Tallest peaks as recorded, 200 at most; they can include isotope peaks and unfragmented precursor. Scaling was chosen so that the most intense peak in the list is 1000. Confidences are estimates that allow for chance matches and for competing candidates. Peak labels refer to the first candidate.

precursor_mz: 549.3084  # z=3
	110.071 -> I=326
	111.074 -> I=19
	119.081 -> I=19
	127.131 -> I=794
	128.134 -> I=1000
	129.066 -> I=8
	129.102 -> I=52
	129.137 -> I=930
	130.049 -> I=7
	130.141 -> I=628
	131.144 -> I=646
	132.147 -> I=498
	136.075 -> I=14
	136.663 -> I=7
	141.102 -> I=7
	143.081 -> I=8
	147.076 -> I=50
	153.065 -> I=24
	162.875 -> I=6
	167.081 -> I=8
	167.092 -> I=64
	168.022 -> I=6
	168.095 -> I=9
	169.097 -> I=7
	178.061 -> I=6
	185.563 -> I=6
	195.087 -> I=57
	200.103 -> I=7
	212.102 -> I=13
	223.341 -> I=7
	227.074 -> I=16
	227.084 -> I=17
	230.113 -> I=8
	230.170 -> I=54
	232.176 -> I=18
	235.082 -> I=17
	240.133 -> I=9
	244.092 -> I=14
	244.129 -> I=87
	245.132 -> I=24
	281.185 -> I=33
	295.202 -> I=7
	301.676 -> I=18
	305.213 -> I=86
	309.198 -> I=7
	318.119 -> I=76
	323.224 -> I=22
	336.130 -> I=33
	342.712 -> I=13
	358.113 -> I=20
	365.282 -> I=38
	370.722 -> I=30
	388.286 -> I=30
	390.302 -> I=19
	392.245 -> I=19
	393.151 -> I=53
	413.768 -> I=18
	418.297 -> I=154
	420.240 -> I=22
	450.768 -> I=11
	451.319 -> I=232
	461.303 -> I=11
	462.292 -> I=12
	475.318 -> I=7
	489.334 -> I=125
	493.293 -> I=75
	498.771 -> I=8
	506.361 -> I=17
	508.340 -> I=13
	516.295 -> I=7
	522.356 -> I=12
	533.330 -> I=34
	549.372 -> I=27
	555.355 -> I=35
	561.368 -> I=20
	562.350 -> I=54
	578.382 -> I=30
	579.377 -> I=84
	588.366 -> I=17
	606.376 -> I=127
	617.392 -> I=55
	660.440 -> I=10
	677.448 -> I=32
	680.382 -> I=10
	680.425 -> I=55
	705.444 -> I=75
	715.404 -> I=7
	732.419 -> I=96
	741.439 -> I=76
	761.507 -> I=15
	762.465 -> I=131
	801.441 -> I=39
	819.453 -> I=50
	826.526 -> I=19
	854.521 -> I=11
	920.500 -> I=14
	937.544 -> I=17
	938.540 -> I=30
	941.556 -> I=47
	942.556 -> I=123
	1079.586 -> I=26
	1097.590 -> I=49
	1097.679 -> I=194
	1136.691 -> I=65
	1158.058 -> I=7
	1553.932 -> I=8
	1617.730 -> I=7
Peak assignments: y(1) +K[+304.2071] at 451.319, y(2) +Q at 579.377, y(3) +T at 680.425, b(1) +[+304.2071]-L at 418.297, b(2) +A at 489.334, b(3) +Q at 617.392, b(4) +D at 732.419, b(5) +S at 819.453, y(2)-H2O at 561.368, y(2)-NH3 at 562.350, b(5)-H2O at 801.441, a(1) at 390.302, whole tag at 305.213, tag reporter at 127.131, tag reporter at 128.134, tag reporter at 129.137, tag reporter at 130.141, tag reporter at 131.144, tag reporter at 132.147
Candidate sequences:
1) [+304.2071]-LAQDSM[+15.9949]TQK[+304.2071] (99%)
Precursor error: +1.9 ppm; Share of listed intensity explained: 66%; Bonds covered: 8 of 8; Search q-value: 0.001; Order not fixed by the main ion series: none

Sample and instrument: The digest was prepared with trypsin. The instrument was Orbitrap Exploris 480. Charge deconvolution was applied to those fragments whose charge was readable.